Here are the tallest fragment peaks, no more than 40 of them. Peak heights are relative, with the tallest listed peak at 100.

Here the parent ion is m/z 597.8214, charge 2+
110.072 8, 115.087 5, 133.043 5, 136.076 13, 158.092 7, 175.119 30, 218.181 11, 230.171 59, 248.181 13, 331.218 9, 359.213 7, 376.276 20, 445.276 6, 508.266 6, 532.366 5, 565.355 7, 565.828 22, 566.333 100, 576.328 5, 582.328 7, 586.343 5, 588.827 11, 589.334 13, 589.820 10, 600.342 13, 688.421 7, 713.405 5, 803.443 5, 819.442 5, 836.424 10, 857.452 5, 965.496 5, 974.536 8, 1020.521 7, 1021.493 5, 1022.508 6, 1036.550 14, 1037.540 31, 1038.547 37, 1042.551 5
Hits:
1) [TMT6plex]-EGPLSGSYR, probability 99%
Modified residues: a TMT 6/10/11-plex tag on the N-terminus | Precursor error: +3.3 ppm | Explained intensity: 27% | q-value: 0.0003 | Source protein: Carbonic anhydrase 2 (Ca2, P27139) | Residues: 81-89 | Precursor neutral mass: 1193.628 Da
Ions assigned: [(230.171, "intact tag"), (175.119, "y1"), (136.076, "imm. Y"), (836.424, "y8"), (331.218, "a1"), (1020.521, "b8"), (158.092, "y1-NH3"), (359.213, "b1"), (857.452, "b7"), (713.405, "b5")]

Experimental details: Sample species: Rattus norvegicus. Conditions of this sample: material: adenohypophysis; multiplexed conditions: negative control and GnRH (gonadorelin) treated. The sample was digested using trypsin. Acquired on Q Exactive HF with HCD.